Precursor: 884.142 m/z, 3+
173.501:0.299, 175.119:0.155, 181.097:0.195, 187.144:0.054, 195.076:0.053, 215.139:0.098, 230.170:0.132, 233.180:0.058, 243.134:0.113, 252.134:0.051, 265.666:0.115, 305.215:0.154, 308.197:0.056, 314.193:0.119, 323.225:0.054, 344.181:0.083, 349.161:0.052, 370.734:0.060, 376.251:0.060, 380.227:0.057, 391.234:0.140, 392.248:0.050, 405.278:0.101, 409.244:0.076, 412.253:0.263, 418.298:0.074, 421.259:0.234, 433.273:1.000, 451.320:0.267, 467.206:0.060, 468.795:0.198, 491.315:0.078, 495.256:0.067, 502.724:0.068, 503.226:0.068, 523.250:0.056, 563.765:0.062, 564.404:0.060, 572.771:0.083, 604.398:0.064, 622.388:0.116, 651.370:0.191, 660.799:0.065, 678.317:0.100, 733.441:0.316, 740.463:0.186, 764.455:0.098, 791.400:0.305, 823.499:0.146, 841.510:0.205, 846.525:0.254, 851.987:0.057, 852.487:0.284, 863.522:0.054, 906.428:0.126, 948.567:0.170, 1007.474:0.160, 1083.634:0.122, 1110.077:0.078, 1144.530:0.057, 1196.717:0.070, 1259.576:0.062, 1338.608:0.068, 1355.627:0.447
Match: [TMTpro]-QPPLTLELVPNHTDSLNSSQR
Posterior probability: 99%
Elemental formula: C108[13C]7H189N31[15N]2O38 | Theoretical neutral mass: 2649.4047 Da | Matched intensity: 45% | Bond coverage: 11 of 20 | Order not fixed by the main ion series: P2-L4, L6-E7, P10-N11, S15-Q20
Fragment assignments:
173.501:0.299 unassigned, 175.119:0.155 y1, 181.097:0.195 unassigned, 187.144:0.054 unassigned, 195.076:0.053 unassigned, 215.139:0.098 unassigned, 230.170:0.132 unassigned, 233.180:0.058 unassigned, 243.134:0.113 unassigned, 252.134:0.051 unassigned, 265.666:0.115 unassigned, 305.215:0.154 tag ion, 308.197:0.056 PPL internal, 314.193:0.119 unassigned, 323.225:0.054 unassigned, 344.181:0.083 TLE internal, 349.161:0.052 PNH internal, 370.734:0.060 unassigned, 376.251:0.060 unassigned, 380.227:0.057 unassigned, 391.234:0.140 unassigned, 392.248:0.050 unassigned, 405.278:0.101 a1, 409.244:0.076 PPLT internal, 412.253:0.263 unassigned, 418.298:0.074 unassigned, 421.259:0.234 unassigned, 433.273:1.000 b1, 451.320:0.267 unassigned, 467.206:0.060 unassigned, 468.795:0.198 unassigned, 491.315:0.078 unassigned, 495.256:0.067 unassigned, 502.724:0.068 unassigned, 503.226:0.068 unassigned, 523.250:0.056 unassigned, 563.765:0.062 y10-H2O++, 564.404:0.060 unassigned, 572.771:0.083 y10++, 604.398:0.064 unassigned, 622.388:0.116 unassigned, 651.370:0.191 PPLTLE internal, 660.799:0.065 unassigned, 678.317:0.100 y12++, 733.441:0.316 unassigned, 740.463:0.186 b4, 764.455:0.098 unassigned, 791.400:0.305 y7, 823.499:0.146 b5-H2O, 841.510:0.205 b5, 846.525:0.254 unassigned, 851.987:0.057 unassigned, 852.487:0.284 unassigned, 863.522:0.054 unassigned, 906.428:0.126 y8, 948.567:0.170 unassigned, 1007.474:0.160 y9, 1083.634:0.122 b7, 1110.077:0.078 unassigned, 1144.530:0.057 y10, 1196.717:0.070 b8, 1259.576:0.062 unassigned, 1338.608:0.068 y12-NH3, 1355.627:0.447 y12

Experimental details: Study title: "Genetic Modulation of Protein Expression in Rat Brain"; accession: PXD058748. This one is from Rattus norvegicus. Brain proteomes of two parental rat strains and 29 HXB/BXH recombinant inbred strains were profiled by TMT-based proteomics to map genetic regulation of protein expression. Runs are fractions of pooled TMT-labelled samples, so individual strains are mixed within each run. Conditions of this sample: material: whole brain. Proteins were cut into peptides with trypsin. Instrument: Orbitrap Fusion (fragmentation by HCD).